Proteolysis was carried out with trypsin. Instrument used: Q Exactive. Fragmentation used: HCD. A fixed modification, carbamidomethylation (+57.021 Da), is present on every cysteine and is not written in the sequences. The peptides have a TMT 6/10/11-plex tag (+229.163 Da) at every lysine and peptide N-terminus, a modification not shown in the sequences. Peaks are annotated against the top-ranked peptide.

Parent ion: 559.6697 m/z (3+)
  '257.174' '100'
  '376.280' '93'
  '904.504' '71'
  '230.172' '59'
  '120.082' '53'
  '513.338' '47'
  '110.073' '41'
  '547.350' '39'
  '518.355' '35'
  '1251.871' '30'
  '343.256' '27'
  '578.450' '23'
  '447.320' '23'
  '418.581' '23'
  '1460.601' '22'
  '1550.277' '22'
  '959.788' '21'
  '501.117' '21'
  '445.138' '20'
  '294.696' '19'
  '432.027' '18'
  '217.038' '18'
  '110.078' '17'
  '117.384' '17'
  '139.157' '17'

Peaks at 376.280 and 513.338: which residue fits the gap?
The interval measures 137.058 and matches histidine (H), residue mass 137.059.

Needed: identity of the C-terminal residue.
Lysine, written K.

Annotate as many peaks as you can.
[(376.280, "y1"), (513.338, "y2"), (257.174, "y2^2"), (343.256, "b1"), (547.350, "b3"), (904.504, "b6"), (110.073, "imm(H)"), (120.082, "imm(F)"), (230.172, "whole tag")]

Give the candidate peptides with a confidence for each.
LFGLEDLFHK, probability 0.99

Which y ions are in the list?
y1 and y2.